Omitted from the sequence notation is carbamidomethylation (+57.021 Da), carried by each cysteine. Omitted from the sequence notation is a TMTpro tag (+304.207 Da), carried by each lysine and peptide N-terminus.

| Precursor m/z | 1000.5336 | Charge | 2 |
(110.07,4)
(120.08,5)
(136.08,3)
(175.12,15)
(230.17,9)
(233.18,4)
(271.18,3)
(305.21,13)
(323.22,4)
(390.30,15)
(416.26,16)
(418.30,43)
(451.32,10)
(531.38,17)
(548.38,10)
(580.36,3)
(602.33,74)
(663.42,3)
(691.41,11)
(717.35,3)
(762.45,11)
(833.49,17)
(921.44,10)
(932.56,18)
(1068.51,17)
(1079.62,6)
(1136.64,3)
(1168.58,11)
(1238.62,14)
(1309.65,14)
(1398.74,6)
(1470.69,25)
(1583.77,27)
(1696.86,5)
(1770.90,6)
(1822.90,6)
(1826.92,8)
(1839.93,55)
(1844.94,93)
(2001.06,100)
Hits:
1. LICAAVFGFDGEGALR - 99%
PTMs: only the fixed ones
Formula: C84[13C]7H143N21[15N]2O25S
Monoisotopic mass: 1999.0522 Da
Precursor mass error: +0.2 ppm
Matched intensity: 47%
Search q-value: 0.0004
From protein: Major vault protein (MVP, A0A9F2NVN6)
Residues: 594-609
Precursor neutral mass: 1999.053 Da
Order taken from the database: G11-E12, G13-L15
Ions assigned: 175.12 -> y(1) +R | 416.26 -> y(4) +GAL | 602.33 -> y(6) +GE | 717.35 -> y(7) +D | 921.44 -> y(9) +GF | 1068.51 -> y(10) +F | 1238.62 -> y(12) +AV | 1309.65 -> y(13) +A | 418.30 -> b(1) +L | 531.38 -> b(2) +I | 691.41 -> b(3) +C | 762.45 -> b(4) +A | 833.49 -> b(5) +A | 932.56 -> b(6) +V | 1079.62 -> b(7) +F | 1136.64 -> b(8) +G | 1398.74 -> b(10) +FD | 271.18 -> y(2)-NH3 | 390.30 -> a(1) | 663.42 -> a(3) | 120.08 -> imm. F | 305.21 -> whole tag

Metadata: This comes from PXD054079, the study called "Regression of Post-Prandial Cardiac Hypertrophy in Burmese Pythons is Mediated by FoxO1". The sample analysed here came from Python bivittatus. Conditions of this sample: material: heart ventricle tissue; mixed: pooled feeding timepoints (TMT multiplex). Cleavage enzyme: trypsin. The peptides were measured on Q Exactive HF-X. Peaks come from MaxQuant's processed lists, in which most multiply charged fragments are given as 1+.